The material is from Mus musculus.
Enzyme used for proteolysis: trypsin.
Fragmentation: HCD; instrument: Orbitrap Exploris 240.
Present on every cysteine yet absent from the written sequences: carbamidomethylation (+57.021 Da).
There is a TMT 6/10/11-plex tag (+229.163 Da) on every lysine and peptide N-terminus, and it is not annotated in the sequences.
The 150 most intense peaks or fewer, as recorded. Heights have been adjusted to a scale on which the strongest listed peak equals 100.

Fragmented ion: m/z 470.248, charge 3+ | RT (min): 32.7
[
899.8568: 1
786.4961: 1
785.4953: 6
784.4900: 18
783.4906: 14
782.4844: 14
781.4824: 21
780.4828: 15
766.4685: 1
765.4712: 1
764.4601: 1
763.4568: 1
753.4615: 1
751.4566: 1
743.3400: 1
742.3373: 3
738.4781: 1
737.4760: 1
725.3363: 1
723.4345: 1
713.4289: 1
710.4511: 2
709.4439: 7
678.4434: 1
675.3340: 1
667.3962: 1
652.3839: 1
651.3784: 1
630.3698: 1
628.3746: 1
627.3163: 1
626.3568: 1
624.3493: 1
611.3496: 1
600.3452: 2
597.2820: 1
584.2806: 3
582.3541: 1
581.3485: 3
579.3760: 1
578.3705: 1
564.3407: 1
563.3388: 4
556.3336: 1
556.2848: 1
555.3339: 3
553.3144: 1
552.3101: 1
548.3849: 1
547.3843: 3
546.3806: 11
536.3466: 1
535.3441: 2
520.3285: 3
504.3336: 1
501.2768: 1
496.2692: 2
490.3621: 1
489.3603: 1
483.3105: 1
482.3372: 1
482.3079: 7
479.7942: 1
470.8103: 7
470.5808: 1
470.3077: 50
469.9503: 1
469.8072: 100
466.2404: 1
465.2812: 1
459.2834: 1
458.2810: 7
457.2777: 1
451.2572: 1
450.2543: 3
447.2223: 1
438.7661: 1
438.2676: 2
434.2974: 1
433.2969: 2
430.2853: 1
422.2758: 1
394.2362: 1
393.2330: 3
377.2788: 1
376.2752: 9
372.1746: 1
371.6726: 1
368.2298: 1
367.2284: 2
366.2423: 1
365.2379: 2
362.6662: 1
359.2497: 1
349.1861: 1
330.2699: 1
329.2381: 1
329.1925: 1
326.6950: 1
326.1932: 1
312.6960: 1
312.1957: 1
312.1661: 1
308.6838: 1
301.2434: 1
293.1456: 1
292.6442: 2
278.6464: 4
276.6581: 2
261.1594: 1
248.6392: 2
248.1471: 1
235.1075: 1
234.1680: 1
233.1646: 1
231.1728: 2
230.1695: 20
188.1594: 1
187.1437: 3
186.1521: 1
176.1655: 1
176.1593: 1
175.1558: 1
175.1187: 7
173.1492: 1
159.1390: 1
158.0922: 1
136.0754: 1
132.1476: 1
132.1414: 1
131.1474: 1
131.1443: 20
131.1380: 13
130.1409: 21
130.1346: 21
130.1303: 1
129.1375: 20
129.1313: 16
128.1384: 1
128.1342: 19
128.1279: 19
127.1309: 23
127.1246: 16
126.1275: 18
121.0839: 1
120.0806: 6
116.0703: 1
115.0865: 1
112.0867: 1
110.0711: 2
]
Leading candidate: HEMDFSGK - 90%
Matched intensity: 41% | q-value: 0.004 | Protein match: Glycine dehydrogenase (decarboxylating), mitochondrial (Gldc, Q91W43) | Protein positions: 255-262 | Taxon: Mus musculus | Termini: one end was not made by the enzyme | Order not shown by the fragments: none
Matched peaks:
* 376.2752 = y1
* 433.2969 = y2
* 520.3285 = y3
* 667.3962 = y4
* 367.2284 = b1
* 496.2692 = b2
* 248.6392 = b2^2+
* 627.3163 = b3
* 742.3373 = b4
* 371.6726 = b4^2+
* 359.2497 = y1-17
* 362.6662 = b4-18^2+
* 110.0711 = H immonium
* 120.0806 = F immonium
* 230.1695 = intact tag
* 126.1275 = reporter ion
* 127.1246 = reporter ion
* 127.1309 = reporter ion
* 128.1279 = reporter ion
* 128.1342 = reporter ion
* 128.1384 = reporter ion
* 129.1313 = reporter ion
* 129.1375 = reporter ion
* 130.1303 = reporter ion
* 130.1346 = reporter ion
* 130.1409 = reporter ion
* 131.1380 = reporter ion
* 131.1443 = reporter ion
* 131.1474 = reporter ion
* 121.0839 = F immonium iso1
* 132.1414 = reporter ion iso1
* 132.1476 = reporter ion iso1
* 231.1728 = intact tag iso1
* 368.2298 = b1 iso1
* 372.1746 = b4^2+ iso1
* 377.2788 = y1 iso1
* 434.2974 = y2 iso1
* 743.3400 = b4 iso1